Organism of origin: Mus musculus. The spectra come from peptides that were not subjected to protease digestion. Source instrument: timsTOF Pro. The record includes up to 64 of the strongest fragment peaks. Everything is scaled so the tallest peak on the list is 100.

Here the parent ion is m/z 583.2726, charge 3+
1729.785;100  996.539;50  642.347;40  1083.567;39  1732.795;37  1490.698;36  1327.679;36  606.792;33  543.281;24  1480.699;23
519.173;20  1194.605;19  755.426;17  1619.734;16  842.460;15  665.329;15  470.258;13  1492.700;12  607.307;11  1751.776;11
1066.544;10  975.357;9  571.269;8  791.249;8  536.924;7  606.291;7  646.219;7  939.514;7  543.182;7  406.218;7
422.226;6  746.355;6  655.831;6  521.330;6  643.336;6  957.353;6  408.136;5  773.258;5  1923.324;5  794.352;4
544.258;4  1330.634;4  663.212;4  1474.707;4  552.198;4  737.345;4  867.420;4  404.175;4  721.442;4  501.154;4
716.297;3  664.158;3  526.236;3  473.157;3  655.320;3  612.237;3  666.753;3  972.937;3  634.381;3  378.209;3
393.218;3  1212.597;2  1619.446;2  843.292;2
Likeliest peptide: QEYDESGPSIVHRKC (0.99)
Mods: none
Formula: C73H114N22O26S
Precursor mass error: -2.0 ppm
Intensity explained: 47%
Cleavages seen: 11 of 14
Residues the ladder does not order: Y3-D4, R13-C15
Fragment ions:
1729.785;100 [?]  996.539;50 [y9]  642.347;40 [y5]  1083.567;39 [y10]  1732.795;37 [?]  1490.698;36 [y13]  1327.679;36 [?]  606.792;33 [?]  543.281;24 [y4]  1480.699;23 [b13-H2O]
519.173;20 [b4-NH3]  1194.605;19 [y11-H2O]  755.426;17 [y6]  1619.734;16 [y14]  842.460;15 [y7]  665.329;15 [?]  470.258;13 [y8²⁺]  1492.700;12 [?]  607.307;11 [?]  1751.776;11 [?]
1066.544;10 [y10-NH3]  975.357;9 [b9-H2O]  571.269;8 [?]  791.249;8 [?]  536.924;7 [?]  606.291;7 [?]  646.219;7 [?]  939.514;7 [y8]  543.182;7 [?]  406.218;7 [y3]
422.226;6 [?]  746.355;6 [?]  655.831;6 [?]  521.330;6 [internal VHRK]  643.336;6 [?]  957.353;6 [?]  408.136;5 [internal EYD]  773.258;5 [?]  1923.324;5 [?]  794.352;4 [?]
544.258;4 [?]  1330.634;4 [?]  663.212;4 [?]  1474.707;4 [?]  552.198;4 [?]  737.345;4 [y13-NH3²⁺]  867.420;4 [?]  404.175;4 [?]  721.442;4 [?]  501.154;4 [?]
716.297;3 [?]  664.158;3 [?]  526.236;3 [?]  473.157;3 [?]  655.320;3 [y12-H2O²⁺]  612.237;3 [?]  666.753;3 [?]  972.937;3 [?]  634.381;3 [?]  378.209;3 [?]
393.218;3 [?]  1212.597;2 [y11]  1619.446;2 [?]  843.292;2 [?]